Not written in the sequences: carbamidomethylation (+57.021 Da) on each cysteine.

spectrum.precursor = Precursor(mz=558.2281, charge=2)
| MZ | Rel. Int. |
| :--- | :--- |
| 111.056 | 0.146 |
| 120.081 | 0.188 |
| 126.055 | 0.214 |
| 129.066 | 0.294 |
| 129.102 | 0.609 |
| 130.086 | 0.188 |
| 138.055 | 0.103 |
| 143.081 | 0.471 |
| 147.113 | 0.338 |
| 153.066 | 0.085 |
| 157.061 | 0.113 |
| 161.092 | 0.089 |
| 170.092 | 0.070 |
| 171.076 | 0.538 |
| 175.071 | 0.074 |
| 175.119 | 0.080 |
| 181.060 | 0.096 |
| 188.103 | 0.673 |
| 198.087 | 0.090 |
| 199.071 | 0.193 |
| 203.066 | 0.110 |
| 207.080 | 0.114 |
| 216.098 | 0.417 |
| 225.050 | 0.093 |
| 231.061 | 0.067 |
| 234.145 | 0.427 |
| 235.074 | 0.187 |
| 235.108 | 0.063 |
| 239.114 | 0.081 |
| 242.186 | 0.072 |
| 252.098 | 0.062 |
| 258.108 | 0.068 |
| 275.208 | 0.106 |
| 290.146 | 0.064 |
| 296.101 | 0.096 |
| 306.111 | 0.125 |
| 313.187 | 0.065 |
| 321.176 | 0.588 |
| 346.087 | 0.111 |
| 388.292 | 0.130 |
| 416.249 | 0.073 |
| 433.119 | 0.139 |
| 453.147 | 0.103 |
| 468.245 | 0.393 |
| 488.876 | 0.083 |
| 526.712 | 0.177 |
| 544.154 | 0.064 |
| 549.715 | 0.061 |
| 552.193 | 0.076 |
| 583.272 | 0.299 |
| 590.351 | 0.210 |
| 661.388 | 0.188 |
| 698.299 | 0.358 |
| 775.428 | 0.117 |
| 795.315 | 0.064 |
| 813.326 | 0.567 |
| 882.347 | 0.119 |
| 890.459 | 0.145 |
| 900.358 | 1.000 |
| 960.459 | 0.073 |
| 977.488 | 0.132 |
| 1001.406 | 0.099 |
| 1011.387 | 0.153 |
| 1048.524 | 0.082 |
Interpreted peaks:
147.11  y1+
234.15  y2+
321.18  y3+
468.25  y4+
583.27  y5+
698.30  y6+
813.33  y7+
900.36  y8+
1001.41  y9+
216.10  b2+
129.10  y1-H2O+
130.09  y1-NH3+
795.32  y7-H2O+
882.35  y8-H2O+
198.09  b2-H2O+
199.07  b2-NH3+
188.10  a2+
549.72  prec-NH3++
157.06  int. SS-H2O
175.07  int. SS
203.07  int. SD
231.06  int. DD
235.11  int. FS
346.09  int. DDD
433.12  int. SDDD
120.08  Imm-F
Putative peptide: NTSDDDFSSK
ID confidence: confident, 99%
Mods: none
Theoretical neutral mass: 1114.4415 Da
Intensity explained: 59%
Bonds covered: 9 of 9
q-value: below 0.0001
Observed mass: 1114.442 Da
Another precursor seems to contribute: M[+15.9949]SAM[+15.9949]SSASDNASDLKK, charge 3, m/z 558.92; its peaks: b2+ 235.07, y2+ 275.21, b3+ 306.11, y3+ 388.29, b4+ 453.15, y5+ 590.35, y6+ 661.39, y7+ 775.43, y8+ 890.46, y9+ 977.49, y10+ 1048.52

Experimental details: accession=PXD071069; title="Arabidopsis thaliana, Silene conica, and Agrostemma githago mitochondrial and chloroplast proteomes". Conditions of this sample: organism: Arabidopsis thaliana; strain: Col-0; material: purified chloroplasts from rosette leaves; time: about 9 weeks after sowing; medium: potting mix, short day (10 h light); extract: PreOmics iST lysis, S-trap tryptic digest. enzyme=trypsin. Acquired on Q Exactive HF with HCD.